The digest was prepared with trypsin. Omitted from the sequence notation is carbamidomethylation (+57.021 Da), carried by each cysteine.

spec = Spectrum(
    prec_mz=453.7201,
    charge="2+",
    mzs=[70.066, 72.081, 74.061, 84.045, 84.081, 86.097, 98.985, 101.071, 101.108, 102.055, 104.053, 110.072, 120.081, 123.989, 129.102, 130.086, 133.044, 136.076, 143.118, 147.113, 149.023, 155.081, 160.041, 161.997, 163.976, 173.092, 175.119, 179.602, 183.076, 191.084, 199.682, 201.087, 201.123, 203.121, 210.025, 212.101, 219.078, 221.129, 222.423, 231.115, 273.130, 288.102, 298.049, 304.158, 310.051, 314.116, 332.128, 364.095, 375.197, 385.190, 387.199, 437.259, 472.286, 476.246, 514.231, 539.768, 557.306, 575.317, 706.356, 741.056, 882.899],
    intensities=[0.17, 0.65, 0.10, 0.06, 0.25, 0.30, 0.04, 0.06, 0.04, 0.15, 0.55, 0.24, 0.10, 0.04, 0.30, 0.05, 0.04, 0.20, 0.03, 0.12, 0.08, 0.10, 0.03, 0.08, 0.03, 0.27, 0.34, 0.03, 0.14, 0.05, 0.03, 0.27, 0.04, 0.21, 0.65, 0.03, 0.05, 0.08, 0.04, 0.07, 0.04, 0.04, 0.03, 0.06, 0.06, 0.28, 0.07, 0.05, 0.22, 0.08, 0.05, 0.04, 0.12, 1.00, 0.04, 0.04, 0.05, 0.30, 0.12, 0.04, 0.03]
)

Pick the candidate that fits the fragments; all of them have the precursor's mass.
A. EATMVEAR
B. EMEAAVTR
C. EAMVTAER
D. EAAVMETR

Option: C; peptide: EAMVTAER.

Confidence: 99%
Peak assignments: 476.246 (y4), 72.081 (imm. V), 104.053 (imm. M), 175.119 (y1), 575.317 (y5), 314.116 (b3-H2O), 201.087 (b2), 173.092 (a2), 375.197 (y3), 203.121 (int. MV-CO), 102.055 (a1), 183.076 (b2-H2O), 706.356 (y6), 74.061 (imm. T), 231.115 (int. MV), 332.128 (b3), 304.158 (y2), 84.045 (imm. E-H2O), 557.306 (y5-H2O), 201.123 (int. VT), 514.231 (b5-H2O)